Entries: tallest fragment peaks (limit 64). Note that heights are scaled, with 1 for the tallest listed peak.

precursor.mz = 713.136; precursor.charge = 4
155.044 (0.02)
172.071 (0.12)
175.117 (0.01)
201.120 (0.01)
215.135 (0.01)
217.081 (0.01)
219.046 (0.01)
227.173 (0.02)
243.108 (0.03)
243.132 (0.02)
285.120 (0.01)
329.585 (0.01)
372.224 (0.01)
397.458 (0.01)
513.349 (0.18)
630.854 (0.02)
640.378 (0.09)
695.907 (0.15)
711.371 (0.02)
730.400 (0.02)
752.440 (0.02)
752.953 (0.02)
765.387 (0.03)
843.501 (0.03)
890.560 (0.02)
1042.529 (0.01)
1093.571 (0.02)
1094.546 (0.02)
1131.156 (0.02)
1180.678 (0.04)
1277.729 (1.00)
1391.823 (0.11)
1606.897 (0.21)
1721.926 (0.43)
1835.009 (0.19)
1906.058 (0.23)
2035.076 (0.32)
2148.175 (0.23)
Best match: GNASGTTLLEALDCILPPTRPTDKPLR
Certainty: 0.99
Intensity explained: 87%
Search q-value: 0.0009
Neutral mass: 2848.515 Da
Termini: one end was not made by the enzyme
Stretches of unproven order: G1-N2, S4-L8, P18-D23, K24-L26
Peak annotations: 155.04 b2-17 | 172.07 b2 | 175.12 y1 | 215.14 int(TL) | 217.08 int(TD) | 227.17 int(LL) | 243.11 b3 | 243.13 int(LE) | 513.35 y4 | 630.85 y11-17^2 | 695.91 y12^2 | 752.44 y13^2 | 1180.68 y10 | 1277.73 y11 | 1606.90 y14 | 1721.93 y15 | 1835.01 y16 | 1906.06 y17 | 2035.08 y18 | 2148.18 y19

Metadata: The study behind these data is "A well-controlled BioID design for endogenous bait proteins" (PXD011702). Organism of origin: Homo sapiens. Conditions of this sample: strain: HCT116; material: cells; treatment: doxorubicin and biotin; dose: doxorubicin 1 µM; biotin 50 µM; time: 24 h; medium: McCoy's 5A with dialyzed FBS; extract: streptavidin enrichment of biotinylated proteins. Proteolysis: trypsin. The instrument used was Q Exactive. Fragment m/z values are singly charged equivalents where a charge could be assigned, and as recorded otherwise.